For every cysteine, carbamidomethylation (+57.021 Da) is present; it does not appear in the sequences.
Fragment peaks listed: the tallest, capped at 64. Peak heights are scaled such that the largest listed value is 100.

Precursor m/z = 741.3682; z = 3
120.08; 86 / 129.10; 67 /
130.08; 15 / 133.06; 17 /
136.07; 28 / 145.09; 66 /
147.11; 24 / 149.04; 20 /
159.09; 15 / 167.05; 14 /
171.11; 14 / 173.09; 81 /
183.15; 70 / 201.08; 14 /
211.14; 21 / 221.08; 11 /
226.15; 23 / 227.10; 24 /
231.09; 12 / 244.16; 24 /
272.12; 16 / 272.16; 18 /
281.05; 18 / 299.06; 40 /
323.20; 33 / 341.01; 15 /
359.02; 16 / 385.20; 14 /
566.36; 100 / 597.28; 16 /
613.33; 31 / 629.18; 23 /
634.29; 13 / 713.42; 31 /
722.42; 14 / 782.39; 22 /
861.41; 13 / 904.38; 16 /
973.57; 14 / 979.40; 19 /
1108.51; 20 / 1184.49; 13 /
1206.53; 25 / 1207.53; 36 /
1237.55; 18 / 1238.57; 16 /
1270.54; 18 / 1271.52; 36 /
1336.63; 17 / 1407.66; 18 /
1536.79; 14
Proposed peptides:
1) TAVTELAEAVEYYGKYDTAK, probable, 90%
Mods: none; Intensity explained: 34%; Cleavages seen: 9 of 19; Order taken from the database: T1-A2, T4-E8, G14-K15, Y16-A19
Marked peaks: 129.10 y(1)-H2O | 130.08 y(1)-NH3 | 136.07 Y immonium | 145.09 a(2) | 147.11 y(1) | 173.09 b(2) | 244.16 a(3) | 272.12 int. AEA | 272.16 b(3) | 385.20 int. LAEA | 597.28 y(5) | 782.39 y(7) | 1108.51 y(9) | 1237.55 y(10) | 1336.63 y(11) | 1407.66 y(12)

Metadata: Sampled organism(s): Arabidopsis thaliana. Proteolysis: trypsin. MS2 spectra: HCD, acquired on Orbitrap Exploris 480.